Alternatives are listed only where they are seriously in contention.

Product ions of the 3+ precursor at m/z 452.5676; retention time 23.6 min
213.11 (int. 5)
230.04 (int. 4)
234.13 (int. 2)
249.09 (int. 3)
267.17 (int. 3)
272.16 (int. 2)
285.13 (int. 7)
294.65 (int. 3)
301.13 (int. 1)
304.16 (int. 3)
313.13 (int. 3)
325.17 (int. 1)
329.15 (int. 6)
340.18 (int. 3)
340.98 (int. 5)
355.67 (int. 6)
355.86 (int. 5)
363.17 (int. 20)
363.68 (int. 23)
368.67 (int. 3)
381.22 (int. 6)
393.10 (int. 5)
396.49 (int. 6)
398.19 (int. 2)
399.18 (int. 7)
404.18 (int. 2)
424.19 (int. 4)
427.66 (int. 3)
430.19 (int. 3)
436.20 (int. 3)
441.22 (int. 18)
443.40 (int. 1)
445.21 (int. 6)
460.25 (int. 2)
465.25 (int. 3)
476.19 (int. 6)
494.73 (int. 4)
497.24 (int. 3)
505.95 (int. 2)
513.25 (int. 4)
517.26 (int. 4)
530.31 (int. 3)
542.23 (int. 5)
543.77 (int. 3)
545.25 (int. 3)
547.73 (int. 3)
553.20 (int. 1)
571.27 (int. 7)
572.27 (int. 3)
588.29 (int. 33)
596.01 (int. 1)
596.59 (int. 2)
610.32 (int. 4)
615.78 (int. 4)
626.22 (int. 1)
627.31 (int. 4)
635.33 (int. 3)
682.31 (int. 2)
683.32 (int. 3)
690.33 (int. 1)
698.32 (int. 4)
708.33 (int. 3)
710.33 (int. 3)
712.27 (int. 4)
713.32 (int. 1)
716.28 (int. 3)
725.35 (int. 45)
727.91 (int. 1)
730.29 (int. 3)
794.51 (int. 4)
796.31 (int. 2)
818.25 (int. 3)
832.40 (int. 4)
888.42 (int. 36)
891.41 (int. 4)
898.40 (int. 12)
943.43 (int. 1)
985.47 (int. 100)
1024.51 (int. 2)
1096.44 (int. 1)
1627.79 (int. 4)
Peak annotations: 304.16 y2 +ER; 441.22 y3 +H; 588.29 y4 +F; 294.65 y4++; 725.35 y5 +H; 363.17 y5++; 888.42 y6 +Y; 985.47 y7 +P; 272.16 b3 +SAL; 424.19 y3-NH3; 571.27 y4-NH3; 708.33 y5-NH3; 436.20 y6-NH3++; 285.13 internal HF; 398.19 internal PYH; 545.25 internal PYHF; 682.31 internal PYHFH
Candidates, best first:
- SALVPYHFHER, 0.99
Elemental formula: C63H90N18O16
Backbone bonds with an ion: 7 of 10
Observed mass: 1354.681 Da
Specificity: one end was not made by the enzyme
Residues whose order the peaks leave open: S1-L3, E10-R11

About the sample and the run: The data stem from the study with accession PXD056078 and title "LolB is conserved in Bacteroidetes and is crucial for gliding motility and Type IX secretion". The sample analysed here came from Flavobacterium johnsoniae. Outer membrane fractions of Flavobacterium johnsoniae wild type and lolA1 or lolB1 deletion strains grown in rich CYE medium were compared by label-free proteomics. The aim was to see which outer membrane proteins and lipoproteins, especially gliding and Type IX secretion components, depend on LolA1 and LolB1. The proteins were cleaved with trypsin. The mass spectrometer was timsTOF Pro.